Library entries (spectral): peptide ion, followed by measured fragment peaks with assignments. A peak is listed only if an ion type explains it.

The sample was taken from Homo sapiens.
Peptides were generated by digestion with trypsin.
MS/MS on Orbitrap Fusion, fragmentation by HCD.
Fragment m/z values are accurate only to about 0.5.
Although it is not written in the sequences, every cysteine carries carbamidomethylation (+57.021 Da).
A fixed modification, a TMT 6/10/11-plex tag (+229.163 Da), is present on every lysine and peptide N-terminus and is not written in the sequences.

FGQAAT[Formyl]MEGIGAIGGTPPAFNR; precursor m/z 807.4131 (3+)
175.15 <10%> = y1
351.35 <11%> = y6++
489.42 <10%> = y4-H2O
544.42 <8%> = b3-H2O
545.39 <10%> = b3-NH3
547.49 <14%> = b8++
562.41 <14%> = b3
604.45 <17%> = y5
633.46 <20%> = b4
634.46 <8%> = b4 13C
684.49 <18%> = y6-NH3
685.52 <7%> = y6-NH3 13C
701.49 <54%> = y6
702.52 <27%> = y6 13C
704.49 <31%> = b5
705.48 <15%> = b5 13C
802.57 <7%> = y7
833.56 <43%> = b6
834.55 <20%> = b6 13C
859.60 <34%> = y8
898.61 <18%> = y9-H2O
899.64 <11%> = y9-H2O 13C
916.58 <100%> = y9
917.61 <41%> = y9 13C
964.64 <24%> = b7
965.64 <13%> = b7 13C
1029.69 <20%> = y10
1030.67 <16%> = y10 13C
1093.62 <25%> = b8
1094.68 <11%> = b8 13C
1100.76 <8%> = y11
1150.70 <89%> = b9
1151.72 <53%> = b9 13C
1157.75 <23%> = y12
1158.78 <19%> = y12 13C
1263.79 <7%> = b10
1320.85 <10%> = b11
1321.87 <8%> = b11 13C
1391.89 <9%> = b12
1392.93 <8%> = b12 13C
Probability correct: 0.90

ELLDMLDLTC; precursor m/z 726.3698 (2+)
179.04 <35%> = y1
280.30 <38%> = y2
359.12 <14%> = b1
376.21 <17%> = y3-NH3
455.35 <13%> = b2-NH3
472.27 <26%> = b2
567.32 <13%> = b3-H2O
585.41 <26%> = b3
700.45 <83%> = b4
831.48 <65%> = b5
1059.75 <100%> = b7
Probability correct: 0.99

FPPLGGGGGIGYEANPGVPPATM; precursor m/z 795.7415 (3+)
251.09 <16%> = y2
349.27 <7%> = a1
371.35 <8%> = b5++
401.34 <8%> = y4-H2O
419.22 <16%> = y4
474.40 <10%> = b2
498.25 <17%> = y5-H2O
516.37 <100%> = y5
517.40 <24%> = y5 13C
541.96 <10%> = b10++
684.53 <13%> = b4
855.85 <9%> = b7
969.69 <52%> = b9
970.69 <13%> = b9 13C
1082.82 <13%> = b10
1083.77 <14%> = y11
1139.78 <12%> = b11
1302.92 <8%> = b12
Probability correct: 0.99

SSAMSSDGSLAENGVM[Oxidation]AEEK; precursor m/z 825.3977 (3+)
376.33 <80%> = y1 or a2
475.43 <42%> = b3
505.42 <72%> = y2
506.46 <30%> = y2 13C
520.39 <17%> = b9++
606.41 <75%> = b4
607.41 <36%> = b4 13C
616.42 <17%> = y3-H2O
634.49 <67%> = y3
635.55 <21%> = y3 13C
693.41 <40%> = b5
694.52 <23%> = b5 13C
705.50 <100%> = y4
706.49 <20%> = y4 13C
762.68 <57%> = b14++
780.54 <35%> = b6
852.59 <41%> = y5
895.49 <49%> = b7
896.45 <23%> = b7 13C
952.60 <37%> = b8
1008.64 <17%> = y7
1021.58 <71%> = b9-H2O
1022.58 <38%> = b9-H2O 13C
1039.68 <72%> = b9
1040.68 <37%> = b9 13C
1134.68 <16%> = b10-H2O
1152.78 <41%> = b10
1153.72 <17%> = b10 13C
1223.73 <21%> = b11
1224.73 <17%> = b11 13C
Probability correct: 0.99

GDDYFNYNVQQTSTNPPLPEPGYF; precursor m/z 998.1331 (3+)
329.26 <18%> = y2
483.29 <100%> = y4
484.30 <24%> = y4 13C
517.39 <36%> = b3
680.41 <42%> = b4
799.54 <12%> = a5
827.52 <27%> = b5
828.36 <17%> = b5 13C
941.57 <64%> = b6
942.54 <29%> = b6 13C
1016.56 <29%> = y9
1017.63 <23%> = y9 13C
1104.63 <35%> = b7
1105.70 <28%> = b7 13C
1218.68 <56%> = b8
1219.63 <49%> = b8 13C
1317.79 <39%> = b9
1318.88 <31%> = b9 13C
1445.83 <12%> = b10
1446.73 <13%> = b10 13C
Probability correct: 0.99